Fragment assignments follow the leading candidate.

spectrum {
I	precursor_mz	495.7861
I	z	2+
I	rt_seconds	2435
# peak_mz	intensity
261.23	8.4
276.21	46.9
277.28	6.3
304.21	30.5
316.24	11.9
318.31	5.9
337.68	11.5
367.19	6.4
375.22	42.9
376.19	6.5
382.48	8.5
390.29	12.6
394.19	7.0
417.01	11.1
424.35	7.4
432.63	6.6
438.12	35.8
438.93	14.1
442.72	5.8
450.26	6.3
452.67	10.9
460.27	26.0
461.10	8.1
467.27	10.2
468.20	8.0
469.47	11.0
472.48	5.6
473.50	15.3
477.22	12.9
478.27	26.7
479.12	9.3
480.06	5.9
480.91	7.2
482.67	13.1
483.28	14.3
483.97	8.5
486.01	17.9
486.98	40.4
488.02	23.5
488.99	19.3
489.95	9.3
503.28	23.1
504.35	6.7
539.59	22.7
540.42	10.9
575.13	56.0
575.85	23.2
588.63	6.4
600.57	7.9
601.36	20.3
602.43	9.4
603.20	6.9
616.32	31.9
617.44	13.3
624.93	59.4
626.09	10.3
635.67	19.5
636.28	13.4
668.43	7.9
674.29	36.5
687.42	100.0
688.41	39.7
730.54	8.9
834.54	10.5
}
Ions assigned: {"261.23": "y2", "390.29": "y3", "503.28": "y4", "616.32": "y5", "687.42": "y6", "834.54": "y7", "304.21": "b2", "375.22": "b3", "601.36": "b5", "730.54": "b6", "276.21": "a2", "486.98": "parent-H2O^2", "376.19": "b3 isotope", "504.35": "y4 isotope", "602.43": "b5 isotope", "617.44": "y5 isotope", "688.41": "y6 isotope"}
Rank 1: [Carbamidomethyl]-VFAILENK
Probability: 0.85
Modified residues: carbamidomethylation on the N-terminus; Chemical formula: C46H75N11O13; Intensity explained: 40%; Bonds covered: 6 of 7; Source protein: Tenascin (TNC, P24821); Position in protein: 692-699; Taxon: Homo sapiens

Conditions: The sample is from Homo sapiens. The study compares the extracellular matrix proteome of decellularized medulloblastoma and glioblastoma tumor samples with each other and with decellularized normal brain tissue from the matching sites. Label-free proteomics identified differentially abundant matrix proteins, which were then validated on tissue arrays and public expression datasets. Recorded for this sample: material: brain tissue; extract: decellularized extracellular matrix. Protein cleavage by trypsin. The instrument in this experiment was LTQ Orbitrap Velos; ions were fragmented by CID. Fragment masses are of low resolution, good to about 0.5 m/z.